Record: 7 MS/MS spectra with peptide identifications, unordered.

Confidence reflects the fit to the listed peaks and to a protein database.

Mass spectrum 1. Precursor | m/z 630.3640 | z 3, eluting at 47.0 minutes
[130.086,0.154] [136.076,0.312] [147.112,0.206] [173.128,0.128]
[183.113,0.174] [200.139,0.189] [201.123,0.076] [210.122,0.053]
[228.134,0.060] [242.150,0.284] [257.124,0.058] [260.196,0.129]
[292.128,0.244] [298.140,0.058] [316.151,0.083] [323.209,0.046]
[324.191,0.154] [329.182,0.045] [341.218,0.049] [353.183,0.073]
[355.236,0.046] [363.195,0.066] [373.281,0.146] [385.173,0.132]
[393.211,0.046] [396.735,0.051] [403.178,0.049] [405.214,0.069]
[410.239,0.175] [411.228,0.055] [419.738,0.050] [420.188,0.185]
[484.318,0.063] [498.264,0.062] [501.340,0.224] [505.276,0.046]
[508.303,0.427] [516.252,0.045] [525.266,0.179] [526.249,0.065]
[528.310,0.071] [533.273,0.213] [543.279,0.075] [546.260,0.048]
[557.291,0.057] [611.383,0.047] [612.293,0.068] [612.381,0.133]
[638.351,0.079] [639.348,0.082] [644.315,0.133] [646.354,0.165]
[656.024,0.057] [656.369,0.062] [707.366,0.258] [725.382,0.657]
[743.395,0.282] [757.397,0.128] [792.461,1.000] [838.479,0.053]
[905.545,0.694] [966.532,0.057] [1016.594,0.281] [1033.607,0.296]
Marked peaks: y_1+ +K = 147.112, y_2+ +I = 260.196, y_3+ +L = 373.281, y_4+ +Q = 501.340, y_6+ +YQ = 792.461, y_6++ = 396.735, y_7+ +I = 905.545, y_8+ +Q = 1033.607, b_2+ +QV = 228.134, b_3+ +L = 341.218, b_5+ +SD = 543.279, b_6+ +L = 656.369, b_7+ +S = 743.395, y_1-NH3+ = 130.086, y_4-NH3+ = 484.318, b_2-H2O+ = 210.122, b_3-H2O+ = 323.209, b_3-NH3+ = 324.191, b_4-H2O+ = 410.239, b_4-NH3+ = 411.228, b_5-H2O+ = 525.266, b_5-NH3+ = 526.249, b_6-H2O+ = 638.351, b_7-H2O+ = 725.382, b_9-H2O+ = 966.532, a_2+ = 200.139, int(LS-CO) = 173.128, int(LS-H2O) = 183.113, int(LS) = 201.123, int(IQ) = 242.150, int(QQ) = 257.124, int(YQ) = 292.128, int(LSD-H2O) = 298.140, int(LSD) = 316.151, int(SIQ) = 329.182, int(IQI) = 355.236, int(QIY) = 405.214, int(YQQ) = 420.188, int(QIYQ) = 533.273, Imm-Y = 136.076
Suggested sequence: QVLSDLSIQIYQQLIK, very strong, 99%

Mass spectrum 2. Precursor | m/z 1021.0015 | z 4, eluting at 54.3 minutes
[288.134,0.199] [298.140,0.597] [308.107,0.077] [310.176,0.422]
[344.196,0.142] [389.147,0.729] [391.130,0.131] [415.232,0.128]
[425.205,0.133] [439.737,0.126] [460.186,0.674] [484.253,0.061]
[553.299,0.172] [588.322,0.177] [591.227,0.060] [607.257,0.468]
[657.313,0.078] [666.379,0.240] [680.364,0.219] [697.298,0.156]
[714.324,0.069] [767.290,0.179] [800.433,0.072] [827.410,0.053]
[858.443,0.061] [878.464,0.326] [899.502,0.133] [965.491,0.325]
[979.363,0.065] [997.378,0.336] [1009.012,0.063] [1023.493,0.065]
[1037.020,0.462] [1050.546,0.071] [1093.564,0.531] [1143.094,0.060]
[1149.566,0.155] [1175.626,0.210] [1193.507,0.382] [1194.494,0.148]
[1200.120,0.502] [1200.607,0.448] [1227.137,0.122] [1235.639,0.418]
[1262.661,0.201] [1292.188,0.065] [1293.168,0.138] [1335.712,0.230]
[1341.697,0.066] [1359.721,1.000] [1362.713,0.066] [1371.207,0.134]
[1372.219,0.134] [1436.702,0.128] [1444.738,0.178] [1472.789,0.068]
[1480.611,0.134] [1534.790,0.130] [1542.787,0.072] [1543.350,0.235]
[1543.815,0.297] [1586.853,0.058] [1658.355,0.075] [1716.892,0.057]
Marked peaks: y_2+ +YK = 310.176, y_3+ +D = 425.205, y_4+ +K = 553.299, y_5+ +I = 666.379, y_7+ +PD = 878.464, y_7++ = 439.737, y_8+ +S = 965.491, y_10+ +PI = 1175.626, y_10++ = 588.322, y_11+ +S = 1262.661, y_12+ +P = 1359.721, y_12++ = 680.364, y_13+ +L = 1472.789, y_14+ +N = 1586.853, y_15++ +E = 858.443, y_18++ +GNW = 1037.020, y_19++ +L = 1093.564, y_20++ +V = 1143.094, y_21++ +N = 1200.120, y_22++ +A = 1235.639, y_23++ +L = 1292.188, y_24++ +S = 1335.712, y_25++ +A = 1371.207, y_26++ +F = 1444.738, y_28++ +PV = 1542.787, b_3+ +DC[Carbamidomethyl]L = 389.147, b_4+ +A = 460.186, b_5+ +F = 607.257, b_6+ +C[Carbamidomethyl] = 767.290, b_8+ +TE = 997.378, b_10+ +PV = 1193.507, y_12-H2O+ = 1341.697, y_22-NH3++ = 1227.137, y_25-NH3++ = 1362.713, b_8-H2O+ = 979.363, b_13-H2O+ = 1480.611, int(FC[Carbamidomethyl]) = 308.107, int(PVF) = 344.196, int(C[Carbamidomethyl]TE) = 391.130, int(PVFA) = 415.232
Suggested sequence: DC[Carbamidomethyl]LAFC[Carbamidomethyl]TEPVFASLANVLGNWENLPSPISPDIKDYK, very strong, 99%

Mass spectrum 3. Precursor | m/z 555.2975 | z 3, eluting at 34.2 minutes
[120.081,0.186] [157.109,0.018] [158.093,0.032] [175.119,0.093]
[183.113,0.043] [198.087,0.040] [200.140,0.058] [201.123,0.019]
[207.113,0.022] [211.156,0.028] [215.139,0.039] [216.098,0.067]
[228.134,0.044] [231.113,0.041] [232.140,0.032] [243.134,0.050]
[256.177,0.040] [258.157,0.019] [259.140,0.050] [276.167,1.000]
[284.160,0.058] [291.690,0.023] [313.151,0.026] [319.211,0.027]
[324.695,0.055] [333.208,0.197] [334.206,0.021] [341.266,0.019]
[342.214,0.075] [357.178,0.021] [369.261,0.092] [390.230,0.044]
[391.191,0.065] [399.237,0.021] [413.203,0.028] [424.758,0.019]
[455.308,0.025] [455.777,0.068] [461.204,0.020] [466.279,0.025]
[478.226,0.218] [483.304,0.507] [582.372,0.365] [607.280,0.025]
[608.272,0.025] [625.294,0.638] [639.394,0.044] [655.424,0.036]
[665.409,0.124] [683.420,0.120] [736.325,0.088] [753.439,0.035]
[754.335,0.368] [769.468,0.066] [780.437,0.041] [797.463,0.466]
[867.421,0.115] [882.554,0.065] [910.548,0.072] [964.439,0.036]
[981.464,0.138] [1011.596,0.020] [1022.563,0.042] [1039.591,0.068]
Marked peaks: y_1+ +R = 175.119, y_2+ +T = 276.167, y_3+ +D = 391.191, y_4+ +S = 478.226, y_5+ +F = 625.294, y_5++ = 313.151, y_6+ +E = 754.335, y_7+ +L = 867.421, y_8+ +N = 981.464, b_2+ +RV = 256.177, b_3+ +L = 369.261, b_4+ +N = 483.304, b_5+ +V = 582.372, b_5++ = 291.690, b_6+ +T = 683.420, b_6++ = 342.214, b_7+ +N = 797.463, b_7++ = 399.237, b_8+ +L = 910.548, b_8++ = 455.777, b_9+ +E = 1039.591, y_1-H2O+ = 157.109, y_1-NH3+ = 158.093, y_2-H2O+ = 258.157, y_2-NH3+ = 259.140, y_4-NH3+ = 461.204, y_5-H2O+ = 607.280, y_5-NH3+ = 608.272, y_6-H2O+ = 736.325, y_8-NH3+ = 964.439, b_4-NH3+ = 466.279, b_6-H2O+ = 665.409, b_6-H2O++ = 333.208, b_7-NH3+ = 780.437, b_7-H2O++ = 390.230, b_9-NH3+ = 1022.563, a_3+ = 341.266, a_4+ = 455.308, a_6+ = 655.424, a_7+ = 769.468, a_8+ = 882.554, a_9+ = 1011.596, int(VT-H2O) = 183.113, int(TN-H2O) = 198.087, int(LN-CO) = 200.140, int(VT) = 201.123, int(LE-CO) = 215.139, int(TN) = 216.098, int(LN) = 228.134, int(LE) = 243.134, int(NLE) = 357.178, Imm-F = 120.081
Suggested sequence: RVLNVTNLEFSDTR, very strong, 99%

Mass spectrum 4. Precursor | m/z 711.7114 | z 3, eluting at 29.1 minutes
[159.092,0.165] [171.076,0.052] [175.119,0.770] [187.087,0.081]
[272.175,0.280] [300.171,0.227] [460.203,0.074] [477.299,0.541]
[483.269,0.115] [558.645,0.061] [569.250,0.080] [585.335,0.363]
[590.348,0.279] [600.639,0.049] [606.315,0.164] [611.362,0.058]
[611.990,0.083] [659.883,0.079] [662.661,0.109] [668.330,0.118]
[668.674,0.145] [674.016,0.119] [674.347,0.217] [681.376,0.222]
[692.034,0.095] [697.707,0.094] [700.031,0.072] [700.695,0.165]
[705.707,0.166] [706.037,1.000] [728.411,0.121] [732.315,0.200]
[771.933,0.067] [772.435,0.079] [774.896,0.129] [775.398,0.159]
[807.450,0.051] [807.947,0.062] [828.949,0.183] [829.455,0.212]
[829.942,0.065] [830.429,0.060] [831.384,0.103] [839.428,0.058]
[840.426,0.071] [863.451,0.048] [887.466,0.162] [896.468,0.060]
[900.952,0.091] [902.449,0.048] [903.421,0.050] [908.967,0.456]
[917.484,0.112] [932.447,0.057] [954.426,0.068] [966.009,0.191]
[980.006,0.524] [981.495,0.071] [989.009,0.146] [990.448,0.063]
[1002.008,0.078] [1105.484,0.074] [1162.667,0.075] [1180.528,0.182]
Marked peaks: y_1+ +R = 175.119, y_5+ = 585.335, y_8++ +LVR = 477.299, y_10++ +PE = 590.348, y_14+++ = 558.645, y_15++ +C[Carbamidomethyl] = 917.484, y_15+++ = 611.990, y_16+++ +W = 674.016, b_2+ +LW = 300.171, b_3+ +C[Carbamidomethyl] = 460.203, b_9+ = 1180.528, b_12++ +LVR = 774.896, b_16++ = 980.006, y_10-NH3+ = 1162.667, y_11-NH3++ = 659.883, y_12-NH3++ = 728.411, y_13-NH3++ = 771.933, y_14-NH3++ = 828.949, y_15-NH3++ = 908.967, y_16-NH3++ = 1002.008, a_2+ = 272.175, prec-H2O+++ = 705.707, prec-NH3+++ = 706.037, Imm-W = 159.092, y_16+++ isotope = 674.347, y_13-NH3++ isotope = 772.435, b_12++ isotope = 775.398, y_14-NH3++ isotope = 829.455
Suggested sequence: LWC[Carbamidomethyl]NSHRPELVRPALER, strong, 90%

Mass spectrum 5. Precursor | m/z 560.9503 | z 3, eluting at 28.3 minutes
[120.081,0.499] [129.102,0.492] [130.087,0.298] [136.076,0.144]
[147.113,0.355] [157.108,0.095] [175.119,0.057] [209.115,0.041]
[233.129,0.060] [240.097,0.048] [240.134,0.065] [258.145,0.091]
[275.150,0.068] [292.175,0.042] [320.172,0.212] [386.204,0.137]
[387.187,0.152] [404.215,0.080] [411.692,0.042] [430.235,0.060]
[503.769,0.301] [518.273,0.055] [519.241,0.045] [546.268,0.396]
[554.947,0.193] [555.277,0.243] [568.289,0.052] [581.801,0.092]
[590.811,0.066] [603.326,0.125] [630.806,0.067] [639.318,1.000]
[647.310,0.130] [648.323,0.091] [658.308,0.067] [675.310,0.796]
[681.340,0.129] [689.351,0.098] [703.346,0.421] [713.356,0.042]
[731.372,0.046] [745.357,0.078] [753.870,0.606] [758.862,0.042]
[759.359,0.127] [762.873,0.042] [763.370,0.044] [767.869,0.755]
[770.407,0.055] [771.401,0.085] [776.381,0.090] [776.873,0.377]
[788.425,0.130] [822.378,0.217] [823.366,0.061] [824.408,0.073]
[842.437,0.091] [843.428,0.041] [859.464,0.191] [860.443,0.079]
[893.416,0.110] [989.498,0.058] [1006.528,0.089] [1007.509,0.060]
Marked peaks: y_1+ +K = 147.113, y_3+ +QE = 404.215, y_4+ +D = 519.241, y_6+ +LR = 788.425, y_7+ +A = 859.464, y_7++ = 430.235, y_8+ +F = 1006.528, y_8++ = 503.769, y_9++ +E = 568.289, y_11++ +PE = 681.340, y_12++ +Y = 762.873, b_2+ +RY = 320.172, b_3++ +P = 209.115, b_4+ +E = 546.268, b_5+ +E = 675.310, b_6+ +F = 822.378, b_6++ = 411.692, b_7+ +A = 893.416, b_9++ +LR = 581.801, b_10++ +D = 639.318, b_11++ +Q = 703.346, b_12++ +E = 767.869, y_1-H2O+ = 129.102, y_1-NH3+ = 130.087, y_2-H2O+ = 258.145, y_3-H2O+ = 386.204, y_3-NH3+ = 387.187, y_6-NH3+ = 771.401, y_7-NH3+ = 842.437, y_8-NH3+ = 989.498, y_12-H2O++ = 753.870, b_10-NH3++ = 630.806, b_12-H2O++ = 758.862, b_12-NH3++ = 759.359, a_2+ = 292.175, a_4+ = 518.273, a_5+ = 647.310, prec-H2O+++ = 554.947, prec-NH3+++ = 555.277, Imm-F = 120.081, Imm-Y = 136.076, y_12++ isotope = 763.370
Suggested sequence: RYPEEFALRDQEK, very strong, 99%

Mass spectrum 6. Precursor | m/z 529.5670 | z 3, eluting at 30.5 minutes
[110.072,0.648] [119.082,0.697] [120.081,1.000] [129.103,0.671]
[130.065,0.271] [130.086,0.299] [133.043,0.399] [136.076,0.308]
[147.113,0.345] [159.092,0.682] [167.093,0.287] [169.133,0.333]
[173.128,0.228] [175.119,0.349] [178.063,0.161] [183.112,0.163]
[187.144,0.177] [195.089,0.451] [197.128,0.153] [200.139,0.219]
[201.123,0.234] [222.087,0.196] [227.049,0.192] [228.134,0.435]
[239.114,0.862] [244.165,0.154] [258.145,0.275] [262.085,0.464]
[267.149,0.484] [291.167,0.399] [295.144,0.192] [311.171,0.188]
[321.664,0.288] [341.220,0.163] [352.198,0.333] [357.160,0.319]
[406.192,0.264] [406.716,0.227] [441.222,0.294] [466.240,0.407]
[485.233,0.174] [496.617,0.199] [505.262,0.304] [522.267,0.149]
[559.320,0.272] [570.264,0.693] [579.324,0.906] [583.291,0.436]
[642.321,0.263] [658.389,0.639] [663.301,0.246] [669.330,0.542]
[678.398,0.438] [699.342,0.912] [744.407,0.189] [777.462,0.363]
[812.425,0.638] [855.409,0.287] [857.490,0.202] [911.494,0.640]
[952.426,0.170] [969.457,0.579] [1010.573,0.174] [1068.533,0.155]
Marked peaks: y_1+ +R = 175.119, y_3+ +HE = 441.222, y_4+ +E = 570.264, y_5+ +V = 669.330, y_6+ +W = 855.409, y_7+ +N = 969.457, y_7++ = 485.233, y_8+ +V = 1068.533, y_9++ +P = 583.291, y_10++ +C[Carbamidomethyl] = 663.301, b_2+ +TC[Carbamidomethyl] = 262.085, y_7-NH3+ = 952.426, int(PVN) = 311.171, int(C[Carbamidomethyl]PV) = 357.160, Imm-H = 110.072, Imm-C(cam) = 133.043, Imm-W = 159.092
Suggested sequence: TC[Carbamidomethyl]C[Carbamidomethyl]PVNWVEHER, very strong, 99%

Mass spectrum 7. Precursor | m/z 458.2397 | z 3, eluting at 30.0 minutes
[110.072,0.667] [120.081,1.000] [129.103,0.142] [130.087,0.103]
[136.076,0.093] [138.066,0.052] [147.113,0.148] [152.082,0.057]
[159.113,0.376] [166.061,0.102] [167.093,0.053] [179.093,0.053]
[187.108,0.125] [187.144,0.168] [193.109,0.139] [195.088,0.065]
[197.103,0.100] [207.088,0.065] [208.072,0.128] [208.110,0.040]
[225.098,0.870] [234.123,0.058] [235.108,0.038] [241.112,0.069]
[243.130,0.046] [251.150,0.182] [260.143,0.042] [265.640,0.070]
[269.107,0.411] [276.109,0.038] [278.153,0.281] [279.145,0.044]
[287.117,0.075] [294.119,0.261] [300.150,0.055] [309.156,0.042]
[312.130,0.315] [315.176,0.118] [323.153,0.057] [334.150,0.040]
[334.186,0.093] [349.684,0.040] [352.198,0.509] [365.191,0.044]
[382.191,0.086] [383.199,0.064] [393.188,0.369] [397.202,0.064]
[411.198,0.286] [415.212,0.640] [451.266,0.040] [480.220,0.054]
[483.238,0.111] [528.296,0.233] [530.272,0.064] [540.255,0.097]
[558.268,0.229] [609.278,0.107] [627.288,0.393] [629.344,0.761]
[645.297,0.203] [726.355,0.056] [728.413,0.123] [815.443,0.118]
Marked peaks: y_1+ +K = 147.113, y_2+ +M = 278.153, y_3+ +H = 415.212, y_3++ = 208.110, y_4+ +I = 528.296, y_5+ +T = 629.344, y_5++ = 315.176, y_6+ +V = 728.413, y_7+ +S = 815.443, b_2+ +SH = 225.098, b_3+ +S = 312.130, b_4+ +V = 411.198, b_5+ +F = 558.268, b_6+ +S = 645.297, b_6++ = 323.153, y_1-H2O+ = 129.103, y_1-NH3+ = 130.087, y_2-H2O+ = 260.143, y_3-H2O+ = 397.202, b_2-H2O+ = 207.088, b_3-H2O+ = 294.119, b_4-H2O+ = 393.188, b_5-H2O+ = 540.255, b_6-H2O+ = 627.288, b_7-H2O+ = 726.355, a_2+ = 197.103, a_5+ = 530.272, int(SV-CO) = 159.113, int(SV) = 187.108, int(FS) = 235.108, int(HM-CO) = 241.112, int(IH) = 251.150, int(HM) = 269.107, int(TIH-H2O) = 334.186, int(TIH) = 352.198, int(IHM) = 382.191, int(VTIH) = 451.266, int(TIHM) = 483.238, Imm-H = 110.072, Imm-F = 120.081
Suggested sequence: SHSVFSVTIHMK, very strong, 99%

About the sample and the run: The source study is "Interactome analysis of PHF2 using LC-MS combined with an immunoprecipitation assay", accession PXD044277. Source organism: Homo sapiens. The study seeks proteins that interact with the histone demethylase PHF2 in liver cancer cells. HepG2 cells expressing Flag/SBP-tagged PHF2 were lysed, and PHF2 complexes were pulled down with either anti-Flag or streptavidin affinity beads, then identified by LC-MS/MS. Sample details: strain: HepG2; material: cells; genotype: overexpression of Flag/SBP-tagged PHF2; extract: anti-Flag affinity pull-down; treatment: bait: Flag/SBP-PHF2. Cleaved with trypsin. Spectra were recorded on Q Exactive using HCD fragmentation.